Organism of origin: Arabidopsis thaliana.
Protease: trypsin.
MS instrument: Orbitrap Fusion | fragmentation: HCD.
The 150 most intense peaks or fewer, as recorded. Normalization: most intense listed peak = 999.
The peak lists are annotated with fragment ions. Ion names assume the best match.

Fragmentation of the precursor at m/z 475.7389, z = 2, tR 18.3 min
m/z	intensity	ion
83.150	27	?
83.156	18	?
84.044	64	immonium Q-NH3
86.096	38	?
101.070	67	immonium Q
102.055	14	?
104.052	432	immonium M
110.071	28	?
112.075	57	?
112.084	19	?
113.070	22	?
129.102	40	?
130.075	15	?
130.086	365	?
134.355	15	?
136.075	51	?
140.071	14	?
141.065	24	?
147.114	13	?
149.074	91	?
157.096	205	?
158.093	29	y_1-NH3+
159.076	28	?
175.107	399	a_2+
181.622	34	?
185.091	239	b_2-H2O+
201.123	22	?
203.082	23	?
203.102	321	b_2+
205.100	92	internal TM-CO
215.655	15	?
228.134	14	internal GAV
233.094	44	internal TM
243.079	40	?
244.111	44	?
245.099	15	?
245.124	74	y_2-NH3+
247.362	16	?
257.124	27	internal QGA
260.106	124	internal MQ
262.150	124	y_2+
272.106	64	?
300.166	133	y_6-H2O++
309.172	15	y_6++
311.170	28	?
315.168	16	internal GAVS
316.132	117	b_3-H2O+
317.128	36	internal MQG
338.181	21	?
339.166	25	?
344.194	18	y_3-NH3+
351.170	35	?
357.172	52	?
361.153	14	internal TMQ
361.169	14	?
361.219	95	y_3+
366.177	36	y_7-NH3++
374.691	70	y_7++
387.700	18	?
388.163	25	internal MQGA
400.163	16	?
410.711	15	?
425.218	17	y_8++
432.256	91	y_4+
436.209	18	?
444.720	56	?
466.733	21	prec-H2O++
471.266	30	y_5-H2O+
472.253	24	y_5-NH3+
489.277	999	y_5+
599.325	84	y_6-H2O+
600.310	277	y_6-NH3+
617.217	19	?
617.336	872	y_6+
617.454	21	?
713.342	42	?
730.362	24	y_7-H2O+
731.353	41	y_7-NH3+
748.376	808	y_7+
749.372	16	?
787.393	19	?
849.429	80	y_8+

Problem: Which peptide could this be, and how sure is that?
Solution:
1) TTMQGAVSR | very high

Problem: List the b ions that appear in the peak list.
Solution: b2.

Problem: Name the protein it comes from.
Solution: Dihydrolipoyllysine-residue acetyltransferase component 5 of pyruvate dehydrogenase complex, chloroplastic (EMB3003, Q9C8P0), residues 250 to 258; number of other genes with the same peptide: 2.

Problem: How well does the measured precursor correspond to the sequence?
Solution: By calculation the m/z is 475.7398, which means an error of -2.0 ppm.

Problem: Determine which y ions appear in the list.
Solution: y2, y3, y4, y5, y6, y7 and y8.